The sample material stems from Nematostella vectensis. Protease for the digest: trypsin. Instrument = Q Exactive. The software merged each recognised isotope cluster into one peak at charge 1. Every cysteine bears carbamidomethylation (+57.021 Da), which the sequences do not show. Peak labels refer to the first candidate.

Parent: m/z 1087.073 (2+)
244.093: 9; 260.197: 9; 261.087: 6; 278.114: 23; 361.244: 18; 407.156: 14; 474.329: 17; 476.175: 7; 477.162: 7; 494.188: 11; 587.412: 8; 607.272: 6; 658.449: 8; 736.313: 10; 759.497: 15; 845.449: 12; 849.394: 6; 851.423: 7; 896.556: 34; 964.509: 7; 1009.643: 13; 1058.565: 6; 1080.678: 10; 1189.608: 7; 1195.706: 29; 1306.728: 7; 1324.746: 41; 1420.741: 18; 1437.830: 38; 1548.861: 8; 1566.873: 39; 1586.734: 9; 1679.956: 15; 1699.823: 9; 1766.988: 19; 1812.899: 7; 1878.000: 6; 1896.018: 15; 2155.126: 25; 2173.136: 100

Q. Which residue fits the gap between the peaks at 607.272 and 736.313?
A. Observed 129.041, residue mass 129.043, matched to glutamate (E).

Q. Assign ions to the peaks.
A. 2173.136: parent, 1324.746: y12, 1566.873: y14, 1437.830: y13, 896.556: y8, 1195.706: y11, 278.114: b2, 1766.988: y16, 361.244: y3, 474.329: y4, 1896.018: y17, 759.497: y7, 1679.956: y15, 407.156: b3, 1009.643: y9, 494.188: b4, 1080.678: y10, 736.313: b6, 260.197: y2, 1699.823: b15, 244.093: internal NE, 1586.734: b14, 658.449: y6, 1548.861: y14-H2O, 587.412: y5, 1812.899: b16, 477.162: b4-NH3, 1306.728: y12-H2O, 476.175: b4-H2O, 261.087: b2-NH3, 849.394: b7, 607.272: b5

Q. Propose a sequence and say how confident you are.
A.
  YNESLELEDAIHTAILTLK [99%]

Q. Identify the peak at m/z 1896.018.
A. m/z: 1896.018 | Ion: y17 | Description: the last 17 residues (ESLELEDAIHTAILTLK), charge 1+

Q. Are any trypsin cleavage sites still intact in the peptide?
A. None were missed.

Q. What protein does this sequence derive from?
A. Proteasome subunit alpha type (NEMVEDRAFT_v1g165493, A7S263), residues 177 to 195.